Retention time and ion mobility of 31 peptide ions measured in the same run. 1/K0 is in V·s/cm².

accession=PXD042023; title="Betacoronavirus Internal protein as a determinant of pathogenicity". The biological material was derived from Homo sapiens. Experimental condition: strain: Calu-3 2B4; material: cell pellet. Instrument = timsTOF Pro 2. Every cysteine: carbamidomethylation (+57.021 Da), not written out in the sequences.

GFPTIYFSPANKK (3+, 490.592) RT 36.1 min; 1/K0 = 0.819
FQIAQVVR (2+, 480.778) RT 32.4 min; 1/K0 = 0.819
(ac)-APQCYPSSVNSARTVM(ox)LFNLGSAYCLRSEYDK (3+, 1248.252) RT 48.9 min; 1/K0 = 1.162
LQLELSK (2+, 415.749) RT 27.1 min; 1/K0 = 0.785
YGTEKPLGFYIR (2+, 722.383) RT 33.4 min; 1/K0 = 1.006
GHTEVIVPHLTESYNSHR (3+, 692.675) RT 23.6 min; 1/K0 = 0.932
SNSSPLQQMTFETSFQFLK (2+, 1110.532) RT 51.4 min; 1/K0 = 1.219
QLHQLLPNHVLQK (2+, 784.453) RT 25.2 min; 1/K0 = 1.041
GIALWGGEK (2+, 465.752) RT 32.6 min; 1/K0 = 0.820
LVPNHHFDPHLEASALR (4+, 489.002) RT 27.1 min; 1/K0 = 0.854
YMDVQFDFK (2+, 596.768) RT 40.6 min; 1/K0 = 0.907
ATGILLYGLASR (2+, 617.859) RT 42.3 min; 1/K0 = 0.989
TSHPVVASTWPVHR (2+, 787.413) RT 21.8 min; 1/K0 = 1.065
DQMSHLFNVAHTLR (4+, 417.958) RT 36.2 min; 1/K0 = 0.773
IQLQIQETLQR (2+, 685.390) RT 36.4 min; 1/K0 = 0.979
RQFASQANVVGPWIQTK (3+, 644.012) RT 35.3 min; 1/K0 = 0.915
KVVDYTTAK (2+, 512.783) RT 10.9 min; 1/K0 = 0.818
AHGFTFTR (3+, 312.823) RT 17.0 min; 1/K0 = 0.686
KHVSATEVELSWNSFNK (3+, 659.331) RT 32.5 min; 1/K0 = 0.831
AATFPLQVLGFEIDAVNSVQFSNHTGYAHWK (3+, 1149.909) RT 53.7 min; 1/K0 = 1.194
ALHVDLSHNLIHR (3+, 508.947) RT 27.0 min; 1/K0 = 0.790
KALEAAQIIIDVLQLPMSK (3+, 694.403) RT 55.9 min; 1/K0 = 0.878
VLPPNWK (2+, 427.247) RT 24.4 min; 1/K0 = 0.774
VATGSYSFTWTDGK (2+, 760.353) RT 36.3 min; 1/K0 = 1.026
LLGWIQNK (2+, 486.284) RT 35.1 min; 1/K0 = 0.836
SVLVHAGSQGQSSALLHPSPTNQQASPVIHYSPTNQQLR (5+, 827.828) RT 34.1 min; 1/K0 = 1.036
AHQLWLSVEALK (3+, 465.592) RT 39.2 min; 1/K0 = 0.774
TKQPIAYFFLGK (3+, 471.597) RT 41.0 min; 1/K0 = 0.788
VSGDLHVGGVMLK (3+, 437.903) RT 30.3 min; 1/K0 = 0.725
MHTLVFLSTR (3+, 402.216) RT 33.6 min; 1/K0 = 0.726
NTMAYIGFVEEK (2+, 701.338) RT 39.4 min; 1/K0 = 1.003